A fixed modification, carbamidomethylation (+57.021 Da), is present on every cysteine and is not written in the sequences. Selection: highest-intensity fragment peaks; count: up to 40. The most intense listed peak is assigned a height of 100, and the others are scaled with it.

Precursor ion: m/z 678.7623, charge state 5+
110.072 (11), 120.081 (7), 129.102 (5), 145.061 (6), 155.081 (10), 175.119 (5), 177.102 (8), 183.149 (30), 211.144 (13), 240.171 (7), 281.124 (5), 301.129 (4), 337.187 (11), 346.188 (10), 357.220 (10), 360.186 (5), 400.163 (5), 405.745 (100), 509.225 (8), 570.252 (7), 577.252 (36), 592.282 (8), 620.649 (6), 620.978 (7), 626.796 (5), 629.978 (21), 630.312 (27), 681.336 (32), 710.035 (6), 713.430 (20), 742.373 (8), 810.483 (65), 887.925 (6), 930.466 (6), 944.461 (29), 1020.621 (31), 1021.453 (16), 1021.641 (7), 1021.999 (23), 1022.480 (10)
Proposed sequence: HYAHPIAM(+15.99)DSLLTGHGGLPGISGAPLPPIQTVR
Estimated confidence: highly likely
Monoisotopic mass: 3388.7714 Da; Error: +1.1 ppm; Explained intensity: 71%; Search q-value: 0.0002; Protein match: Alpha-2-macroglobulin isoform X1 (LOC106612536, A0ABM3FAW8); Order taken from the database: H1-Y2, A3-H4, P5-I6, A7-S10, L12-G17, P19-G20, I21-A24, P25-L26, P28-V32
What each peak is:
175.119,y(1)
713.430,y(6)
357.220,y(6)²⁺
810.483,y(7)
405.745,y(7)²⁺
1020.621,y(9)
301.129,b(2)
509.225,b(4)
360.186,b(6)²⁺
570.252,b(10)²⁺
626.796,b(11)²⁺
887.925,b(17)²⁺
592.282,b(17)³⁺
944.461,b(18)²⁺
629.978,b(18)³⁺
681.336,b(20)³⁺
145.061,int(SG)
155.081,int(PG)
183.149,int(PI-CO)
211.144,int(PI)
110.072,immonium H
630.312,b(18)³⁺ isotope

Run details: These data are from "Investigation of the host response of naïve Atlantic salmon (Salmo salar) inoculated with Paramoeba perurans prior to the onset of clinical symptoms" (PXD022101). Sample from Salmo salar. Conditions of this sample: material: blood serum. The proteins underwent trypsin digestion. Instrument used: Q Exactive. Fragmentation used: HCD.